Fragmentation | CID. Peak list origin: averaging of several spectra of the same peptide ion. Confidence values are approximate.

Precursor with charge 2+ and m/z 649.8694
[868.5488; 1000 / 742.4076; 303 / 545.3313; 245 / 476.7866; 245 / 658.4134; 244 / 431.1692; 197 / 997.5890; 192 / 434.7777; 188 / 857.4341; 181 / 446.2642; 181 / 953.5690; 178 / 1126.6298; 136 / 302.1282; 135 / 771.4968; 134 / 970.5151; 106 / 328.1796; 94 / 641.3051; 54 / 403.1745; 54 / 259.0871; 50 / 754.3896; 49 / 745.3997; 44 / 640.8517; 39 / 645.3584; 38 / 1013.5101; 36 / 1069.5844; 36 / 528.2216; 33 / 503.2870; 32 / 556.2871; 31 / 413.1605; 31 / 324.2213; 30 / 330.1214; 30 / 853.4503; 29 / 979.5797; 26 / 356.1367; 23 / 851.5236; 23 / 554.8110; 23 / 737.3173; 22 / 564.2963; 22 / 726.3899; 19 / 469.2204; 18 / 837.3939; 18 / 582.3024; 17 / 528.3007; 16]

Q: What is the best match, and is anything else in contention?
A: TAEEPLLVSAIR (confidence 99%)

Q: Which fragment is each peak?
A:
| m/z | ion |
|---|---|
| 259.09 | int. EE |
| 302.13 | b(3) |
| 324.22 | int. PLL |
| 330.12 | int. AEE |
| 356.14 | int. EEP |
| 403.17 | a(4) |
| 413.16 | b(4)-H2O |
| 431.17 | b(4) |
| 434.78 | y(8)++ |
| 446.26 | y(4) |
| 469.22 | int. EEPL |
| 528.22 | b(5) |
| 528.30 | y(5)-NH3 |
| 545.33 | y(5) |
| 554.81 | y(10)-H2O++ |
| 640.85 | precursor-H2O++ |
| 641.31 | b(6) |
| 658.41 | y(6) |
| 726.39 | a(7) |
| 754.39 | b(7) |
| 771.50 | y(7) |
| 851.52 | y(8)-NH3 |
| 853.45 | b(8) |
| 868.55 | y(8) |
| 979.58 | y(9)-H2O |
| 997.59 | y(9) |
| 1126.63 | y(10) |

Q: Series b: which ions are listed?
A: b3, b4, b5, b6, b7 and b8.

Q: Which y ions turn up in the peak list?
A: y4, y5, y6, y7, y8, y9 and y10.